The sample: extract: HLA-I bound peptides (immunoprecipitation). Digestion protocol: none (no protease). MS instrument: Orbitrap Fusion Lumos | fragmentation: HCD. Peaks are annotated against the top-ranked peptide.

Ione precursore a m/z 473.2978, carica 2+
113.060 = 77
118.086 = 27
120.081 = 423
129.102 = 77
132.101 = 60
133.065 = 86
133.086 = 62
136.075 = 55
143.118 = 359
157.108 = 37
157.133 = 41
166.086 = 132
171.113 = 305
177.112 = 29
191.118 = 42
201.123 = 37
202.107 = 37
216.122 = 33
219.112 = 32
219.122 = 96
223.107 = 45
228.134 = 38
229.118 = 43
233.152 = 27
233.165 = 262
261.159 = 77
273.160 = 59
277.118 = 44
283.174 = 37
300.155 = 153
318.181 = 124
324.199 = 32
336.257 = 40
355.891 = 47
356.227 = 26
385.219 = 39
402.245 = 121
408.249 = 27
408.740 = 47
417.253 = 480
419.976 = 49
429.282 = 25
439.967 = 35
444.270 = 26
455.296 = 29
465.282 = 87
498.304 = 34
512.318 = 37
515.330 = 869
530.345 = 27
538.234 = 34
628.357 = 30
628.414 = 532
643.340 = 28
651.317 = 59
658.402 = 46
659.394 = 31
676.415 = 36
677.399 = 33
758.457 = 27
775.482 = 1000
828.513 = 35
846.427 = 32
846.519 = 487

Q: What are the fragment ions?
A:
- y6, 775.482
- y4, 515.330
- y5, 628.414
- y7, 846.519
- imm F, 120.081
- a2, 143.118
- b2, 171.113
- int(FI-CO), 233.165
- b3, 318.181
- y3, 402.245
- int(FI), 261.159
- y2-NH3, 229.118
- int(AF-CO), 191.118
- y3-NH3, 385.219
- y2-H2O, 228.134
- b7, 828.513
- y4-NH3, 498.304
- int(AF), 219.112
- int(FILR), 530.345
- y1, 118.086
- y6-NH3, 758.457

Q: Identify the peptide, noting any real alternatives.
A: VAFILRQV, probability 0.99

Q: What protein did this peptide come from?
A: Membrane-associated phosphatidylinositol transfer protein 1 (PITPNM1, O00562), residues 871 to 878 (not unique: other genes encoding it, 1).

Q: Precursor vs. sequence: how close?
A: The calculated m/z comes out at 473.2976, for an error of +0.3 ppm.

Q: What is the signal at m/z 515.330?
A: m/z 515.330 is due to y4, that is, the last 4 residues (LRQV), charge 1+.

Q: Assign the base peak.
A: Ion: y6. m/z: 775.482. Corresponds to the last 6 residues (FILRQV), charge 1+.